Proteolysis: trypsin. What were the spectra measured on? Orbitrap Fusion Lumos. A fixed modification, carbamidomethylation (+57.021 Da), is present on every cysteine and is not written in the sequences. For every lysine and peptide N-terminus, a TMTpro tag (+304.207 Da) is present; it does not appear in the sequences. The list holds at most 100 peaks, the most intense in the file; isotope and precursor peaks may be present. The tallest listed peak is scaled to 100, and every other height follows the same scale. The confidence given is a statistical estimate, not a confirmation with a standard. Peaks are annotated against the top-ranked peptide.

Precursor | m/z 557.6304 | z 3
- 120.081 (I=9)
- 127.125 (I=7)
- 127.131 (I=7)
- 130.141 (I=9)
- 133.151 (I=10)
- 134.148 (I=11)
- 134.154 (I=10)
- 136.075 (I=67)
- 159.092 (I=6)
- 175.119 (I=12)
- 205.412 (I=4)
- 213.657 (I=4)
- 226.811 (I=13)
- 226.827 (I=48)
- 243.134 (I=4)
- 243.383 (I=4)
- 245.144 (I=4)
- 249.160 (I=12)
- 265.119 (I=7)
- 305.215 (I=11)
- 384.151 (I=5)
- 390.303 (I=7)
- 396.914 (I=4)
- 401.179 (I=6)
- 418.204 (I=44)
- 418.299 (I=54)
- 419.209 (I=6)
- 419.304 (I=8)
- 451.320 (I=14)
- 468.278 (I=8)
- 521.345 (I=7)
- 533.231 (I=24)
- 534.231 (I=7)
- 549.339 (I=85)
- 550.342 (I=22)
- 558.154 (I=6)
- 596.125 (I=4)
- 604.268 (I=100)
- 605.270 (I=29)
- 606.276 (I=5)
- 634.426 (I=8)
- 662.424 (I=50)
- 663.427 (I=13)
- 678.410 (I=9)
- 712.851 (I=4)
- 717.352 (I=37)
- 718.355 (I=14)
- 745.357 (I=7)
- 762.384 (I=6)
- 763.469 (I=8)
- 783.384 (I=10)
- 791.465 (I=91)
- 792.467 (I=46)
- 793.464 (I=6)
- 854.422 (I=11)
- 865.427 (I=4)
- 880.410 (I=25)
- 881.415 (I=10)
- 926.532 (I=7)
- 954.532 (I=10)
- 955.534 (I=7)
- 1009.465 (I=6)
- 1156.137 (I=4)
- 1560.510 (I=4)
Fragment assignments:
y1 175.119
y3 418.204
y4 533.231
y5 604.268
y6 717.352
y7 880.410
y8 1009.465
b1 418.299
b2 549.339
b3 662.424
b4 791.465
b5 954.532
y3-17 401.179
a1 390.303
a2 521.345
a3 634.426
a4 763.469
a5 926.532
internal LE 243.134
Imm-Y 136.075
intact tag 305.215
reporter ion 127.125
reporter ion 127.131
reporter ion 130.141
reporter ion 133.151
reporter ion 134.148
reporter ion 134.154
y3 iso1 419.209
b1 iso1 419.304
y4 iso1 534.231
b2 iso1 550.342
y5 iso1 605.270
y5 iso2 606.276
b3 iso1 663.427
y6 iso1 718.355
b4 iso1 792.467
b4 iso2 793.464
y7 iso1 881.415
b5 iso1 955.534
Ranking:
1. LMLEYIADNER | very high
PTMs: only the fixed ones; Molecular formula: C67[13C]7H120N16[15N]2O23S; Mass error: +1.4 ppm; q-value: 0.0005; Neutral mass: 1669.869 Da